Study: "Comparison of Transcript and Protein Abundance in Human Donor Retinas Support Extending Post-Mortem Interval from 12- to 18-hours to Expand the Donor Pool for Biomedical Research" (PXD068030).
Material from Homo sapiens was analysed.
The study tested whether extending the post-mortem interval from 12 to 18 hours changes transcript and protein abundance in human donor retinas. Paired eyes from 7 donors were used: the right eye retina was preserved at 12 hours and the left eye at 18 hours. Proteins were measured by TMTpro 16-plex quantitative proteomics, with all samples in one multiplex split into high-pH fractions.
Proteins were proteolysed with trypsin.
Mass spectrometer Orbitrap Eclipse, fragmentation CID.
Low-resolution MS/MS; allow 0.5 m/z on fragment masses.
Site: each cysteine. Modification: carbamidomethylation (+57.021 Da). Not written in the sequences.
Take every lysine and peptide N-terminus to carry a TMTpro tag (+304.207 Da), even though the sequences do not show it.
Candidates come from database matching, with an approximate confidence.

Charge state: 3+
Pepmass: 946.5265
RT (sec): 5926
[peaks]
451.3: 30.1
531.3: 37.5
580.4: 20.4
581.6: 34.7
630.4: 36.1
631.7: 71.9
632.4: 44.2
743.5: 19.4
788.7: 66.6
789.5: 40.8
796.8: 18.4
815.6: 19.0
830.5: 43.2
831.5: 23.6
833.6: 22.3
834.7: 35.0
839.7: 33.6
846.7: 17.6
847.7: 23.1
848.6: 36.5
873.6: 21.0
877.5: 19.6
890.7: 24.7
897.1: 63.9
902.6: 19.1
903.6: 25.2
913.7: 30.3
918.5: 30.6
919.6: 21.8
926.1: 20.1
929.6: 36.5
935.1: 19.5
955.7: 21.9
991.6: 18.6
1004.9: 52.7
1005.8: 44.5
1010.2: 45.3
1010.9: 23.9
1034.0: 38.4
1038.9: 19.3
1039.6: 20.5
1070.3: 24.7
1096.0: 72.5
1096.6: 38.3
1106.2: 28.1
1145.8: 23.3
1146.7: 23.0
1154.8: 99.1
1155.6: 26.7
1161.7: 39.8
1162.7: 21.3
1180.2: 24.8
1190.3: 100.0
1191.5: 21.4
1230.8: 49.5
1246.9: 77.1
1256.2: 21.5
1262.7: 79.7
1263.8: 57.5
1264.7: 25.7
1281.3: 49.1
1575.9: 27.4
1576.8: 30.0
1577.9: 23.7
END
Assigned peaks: {"531.3": "y5", "630.4": "y6 +V", "743.5": "y7 +I", "830.5": "y8 +S", "929.6": "y9 +V", "1575.9": "y15", "788.7": "y15^2", "833.6": "b5", "1161.7": "b8 +TNL", "1262.7": "b9 +T", "1004.9": "b16^2", "831.5": "y8 isotope", "1162.7": "b8 isotope", "1263.8": "b9 isotope", "1576.8": "y15 isotope"}
Best candidate: NSITLTNLTPGTEYVVSIVALN[+0.9840]GR [toss-up]
Neutral mass: 2836.558 Da